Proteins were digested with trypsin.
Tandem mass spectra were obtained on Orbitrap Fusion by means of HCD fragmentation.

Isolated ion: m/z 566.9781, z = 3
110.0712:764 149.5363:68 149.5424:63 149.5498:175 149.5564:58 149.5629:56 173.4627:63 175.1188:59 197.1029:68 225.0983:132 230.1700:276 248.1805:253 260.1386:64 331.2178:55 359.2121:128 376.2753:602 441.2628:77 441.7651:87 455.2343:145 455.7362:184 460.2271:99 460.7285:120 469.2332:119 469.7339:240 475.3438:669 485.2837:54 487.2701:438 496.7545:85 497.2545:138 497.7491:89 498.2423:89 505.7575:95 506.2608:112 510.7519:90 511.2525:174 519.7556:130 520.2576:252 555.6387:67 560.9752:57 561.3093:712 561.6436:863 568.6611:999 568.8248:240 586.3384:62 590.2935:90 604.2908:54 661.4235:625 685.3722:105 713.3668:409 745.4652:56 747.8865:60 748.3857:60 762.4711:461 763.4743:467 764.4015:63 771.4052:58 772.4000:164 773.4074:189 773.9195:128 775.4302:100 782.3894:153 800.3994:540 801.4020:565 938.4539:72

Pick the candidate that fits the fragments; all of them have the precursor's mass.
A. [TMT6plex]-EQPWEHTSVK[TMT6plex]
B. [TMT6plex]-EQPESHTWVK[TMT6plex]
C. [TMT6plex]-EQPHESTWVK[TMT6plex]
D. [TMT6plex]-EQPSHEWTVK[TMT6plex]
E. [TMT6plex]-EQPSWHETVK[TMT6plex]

B, peptide [TMT6plex]-EQPESHTWVK[TMT6plex].

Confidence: 99%
Ion assignments: 376.2753: y(1) +K[TMT6plex]; 475.3438: y(2) +V; 661.4235: y(3) +W; 331.2178: y(3)^2; 762.4711: y(4) +T; 359.2121: b(1) +[TMT6plex]-E; 487.2701: b(2) +Q; 713.3668: b(4) +PE; 800.3994: b(5) +S; 469.2332: b(6)^2 +H; 519.7556: b(7)^2 +T; 441.2628: y(5)-18^2; 782.3894: b(5)-18; 460.2271: b(6)-18^2; 510.7519: b(7)-18^2; 685.3722: a(4); 772.4000: a(5); 560.9752: parent-18^3; 197.1029: int(SH-28); 225.0983: int(SH); 110.0712: Imm-H; 230.1700: intact tag